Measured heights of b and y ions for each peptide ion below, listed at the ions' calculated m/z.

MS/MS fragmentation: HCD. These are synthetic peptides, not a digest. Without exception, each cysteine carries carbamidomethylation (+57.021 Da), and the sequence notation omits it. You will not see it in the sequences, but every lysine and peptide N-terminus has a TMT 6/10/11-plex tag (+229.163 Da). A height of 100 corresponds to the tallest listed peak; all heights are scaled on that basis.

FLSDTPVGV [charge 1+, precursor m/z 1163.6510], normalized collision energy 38
(692.382,100%) = b4
(377.239,58%) = b1
(490.323,27%) = b2
(793.429,16%) = b5
(577.355,14%) = b3
(371.229,6%) = y4
(890.482,4%) = b6
(274.176,2%) = y3
(472.277,2%) = y5
(989.551,2%) = b7
(1046.572,2%) = b8
(175.108,1%) = y2

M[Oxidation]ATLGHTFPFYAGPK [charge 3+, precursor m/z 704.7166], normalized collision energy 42
(530.350,100%) = y3
(473.328,89%) = y2
(601.387,65%) = y4
(719.396,64%) = b5
(376.276,56%) = y1
(428.731,41%) = b6^2+
(764.450,38%) = y5
(382.729,31%) = y5^2+
(479.255,25%) = b7^2+
(549.290,21%) = b3
(662.374,18%) = b4
(1008.572,16%) = y7
(377.206,10%) = b1
(448.243,10%) = b2
(911.519,9%) = y6
(237.168,5%) = y2^2+
(856.455,4%) = b6
(265.679,2%) = y3^2+
(552.789,2%) = b8^2+
(957.503,2%) = b7
(1155.640,1%) = y8

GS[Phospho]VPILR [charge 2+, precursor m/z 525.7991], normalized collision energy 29
(175.119,100%) = y1
(498.340,56%) = y4
(597.408,45%) = y5
(454.190,25%) = b2
(763.395,23%) = b5
(876.479,21%) = b6
(553.258,14%) = b3
(288.203,13%) = y2
(401.287,7%) = y3

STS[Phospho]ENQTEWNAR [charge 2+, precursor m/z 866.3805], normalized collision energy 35
(546.278,100%) = y4
(175.119,98%) = y1
(317.202,74%) = b1
(1018.470,42%) = y8
(418.250,40%) = b2
(776.369,32%) = y6
(1147.513,32%) = y9
(246.156,27%) = y2
(360.199,25%) = y3
(675.321,21%) = y5
(904.427,17%) = y7
(828.334,8%) = b5
(1186.483,8%) = b8
(956.392,5%) = b6

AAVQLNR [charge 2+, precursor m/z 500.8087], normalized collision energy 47
(372.244,100%) = b2
(471.313,89%) = b3
(175.119,85%) = y1
(599.371,63%) = b4
(301.207,34%) = b1
(289.162,12%) = y2
(700.410,12%) = y6
(402.246,10%) = y3
(530.305,6%) = y4
(629.373,6%) = y5
(712.456,6%) = b5
(315.190,3%) = y5^2+

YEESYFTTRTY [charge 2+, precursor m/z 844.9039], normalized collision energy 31
(901.414,100%) = b5
(703.843,94%) = b9^2+
(522.276,89%) = b2
(651.319,84%) = b3
(393.234,82%) = b1
(738.351,78%) = b4
(1048.483,66%) = b6
(1038.489,52%) = y8
(1296.574,51%) = y10
(1167.532,41%) = y9
(283.129,39%) = y2
(1149.530,35%) = b7
(754.367,30%) = b10^2+
(540.278,24%) = y4
(788.394,24%) = y6
(641.325,19%) = y5
(182.081,18%) = y1
(951.457,16%) = y7
(439.230,14%) = y3
(1250.578,14%) = b8

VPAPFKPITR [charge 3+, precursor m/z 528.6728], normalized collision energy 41
(329.239,100%) = b1
(628.390,99%) = y9^2+
(544.345,93%) = y7^2+
(175.119,44%) = y1
(486.303,33%) = y4
(497.328,33%) = b3
(549.857,31%) = b6^2+
(1087.682,27%) = y7
(579.863,25%) = y8^2+
(1255.772,12%) = y9
(1158.720,8%) = y8
(276.167,6%) = y2
(843.561,6%) = y5
(990.630,6%) = y6
(422.284,5%) = y5^2+
(426.291,5%) = b2
(705.450,4%) = b9^2+
(654.926,3%) = b8^2+
(741.450,3%) = b5
(495.819,2%) = y6^2+
(389.251,1%) = y3
(598.384,1%) = b7^2+

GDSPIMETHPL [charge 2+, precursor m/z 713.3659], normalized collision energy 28
(599.292,100%) = b9^2+
(229.155,61%) = y2
(1060.518,54%) = b8
(1197.577,26%) = b9
(959.471,25%) = b7
(699.387,21%) = b5
(366.214,13%) = y3
(402.219,11%) = b2
(830.428,11%) = b6
(467.261,10%) = y4
(647.819,7%) = b10^2+
(489.251,4%) = b3
(596.304,3%) = y5
(1024.513,3%) = y9
(727.344,2%) = y6
(937.481,1%) = y8